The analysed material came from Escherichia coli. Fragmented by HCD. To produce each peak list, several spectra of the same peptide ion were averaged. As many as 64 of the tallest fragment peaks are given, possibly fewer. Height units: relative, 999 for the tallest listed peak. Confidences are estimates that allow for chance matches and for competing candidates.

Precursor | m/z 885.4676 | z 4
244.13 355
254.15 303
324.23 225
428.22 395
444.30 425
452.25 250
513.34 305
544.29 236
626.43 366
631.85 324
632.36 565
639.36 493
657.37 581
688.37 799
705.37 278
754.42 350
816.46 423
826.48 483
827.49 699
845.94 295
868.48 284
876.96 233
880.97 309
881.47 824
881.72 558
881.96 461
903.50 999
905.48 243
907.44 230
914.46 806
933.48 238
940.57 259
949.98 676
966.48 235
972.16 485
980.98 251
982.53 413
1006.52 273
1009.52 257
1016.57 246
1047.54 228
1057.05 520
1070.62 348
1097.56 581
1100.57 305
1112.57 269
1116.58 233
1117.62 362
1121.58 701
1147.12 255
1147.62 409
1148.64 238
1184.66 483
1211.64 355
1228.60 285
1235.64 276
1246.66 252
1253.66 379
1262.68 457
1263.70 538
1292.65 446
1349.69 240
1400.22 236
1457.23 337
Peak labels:
y4 444.30
y6 +ED 688.37
y7 +K 816.46
y8 +S 903.50
y8++ 452.25
y9 +L 1016.57
y10 +T 1117.62
y11 +E 1246.66
y15++ 845.94
y16++ +H 914.46
y17++ +A 949.98
y18++ +L 1006.52
y19++ +T 1057.05
y20++ +E 1121.58
y23++ +DNI 1292.65
y25+++ +TI 933.48
y26++ +D 1457.23
y27+++ +I 1009.52
b5 513.34
b6 +I 626.43
b10 1070.62
b11 +N 1184.66
b20++ 1097.56
b21++ +V 1147.12
b22++ +E 1211.64
y20-H2O++ 1112.57
parent-H2O++++ 880.97
b21++ iso1 1147.62
Call: KLASLIDTIDNIETLAHETDVETLSKEDLVGR
Match confidence: very strong
PTMs: none | Elemental formula: C152H256N40O56 | Calculated monoisotopic mass: 3537.8414 Da | Bond coverage: 20 of 31